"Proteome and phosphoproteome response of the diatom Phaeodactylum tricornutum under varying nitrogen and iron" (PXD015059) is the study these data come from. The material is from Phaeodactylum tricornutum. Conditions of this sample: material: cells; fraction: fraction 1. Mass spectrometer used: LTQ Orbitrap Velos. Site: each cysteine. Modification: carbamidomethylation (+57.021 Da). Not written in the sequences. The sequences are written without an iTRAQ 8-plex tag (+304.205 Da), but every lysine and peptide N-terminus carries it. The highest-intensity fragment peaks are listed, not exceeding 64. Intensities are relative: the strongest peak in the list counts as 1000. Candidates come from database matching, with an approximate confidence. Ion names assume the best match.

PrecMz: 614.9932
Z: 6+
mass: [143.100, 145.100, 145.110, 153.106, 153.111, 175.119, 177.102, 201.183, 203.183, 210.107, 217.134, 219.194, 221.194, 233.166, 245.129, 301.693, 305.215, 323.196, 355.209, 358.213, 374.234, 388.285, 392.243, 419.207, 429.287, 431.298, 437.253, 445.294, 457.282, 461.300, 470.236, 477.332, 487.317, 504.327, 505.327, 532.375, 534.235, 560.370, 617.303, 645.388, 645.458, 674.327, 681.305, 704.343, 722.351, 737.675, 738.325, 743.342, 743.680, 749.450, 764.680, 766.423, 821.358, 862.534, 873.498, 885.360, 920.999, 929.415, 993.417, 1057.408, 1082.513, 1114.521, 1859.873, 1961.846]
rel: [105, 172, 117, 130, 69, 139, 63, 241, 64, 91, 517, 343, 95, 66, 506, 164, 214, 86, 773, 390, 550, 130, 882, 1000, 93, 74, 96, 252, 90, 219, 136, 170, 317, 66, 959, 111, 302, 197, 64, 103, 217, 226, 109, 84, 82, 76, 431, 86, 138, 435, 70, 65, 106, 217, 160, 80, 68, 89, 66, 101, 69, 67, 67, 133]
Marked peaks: y1 = 175.119 | y3 = 419.207 | y3^2 = 210.107 | y4 = 534.235 | y5 = 681.305 | y6 = 738.325 | y7 = 885.360 | y9 = 1057.408 | y18^3 = 764.680 | b1 = 392.243 | b2 = 505.327 | b4 = 749.450 | b5 = 862.534 | y3-CH4SO = 355.209 | y4-CH4SO = 470.236 | y5-CH4SO = 617.303 | y6-CH4SO = 674.327 | y7-CH4SO = 821.358 | y9-CH4SO = 993.417 | b2-H2O = 487.317 | a2 = 477.332 | internal-IPF = 358.213 | internal-PFLV = 457.282 | internal-KPD = 645.388 | internal-LVK = 645.458 | internal-PDKLD = 873.498 | tag ion = 305.215
Candidate peptides:
- SIPFLVKPDKLDGSM[+15.9949]AGDM[+15.9949]GFDPM[+15.9949]R (medium, 80%)
- SIPFLVKP[+15.9949]DKLDGSMAGDM[+15.9949]GFDPM[+15.9949]R (very low, 10%)
- SIPFLVKPDKLDGSM[+15.9949]AGDM[+15.9949]GFDP[+15.9949]MR (very low, 5%)
Measured neutral mass: 3683.916 Da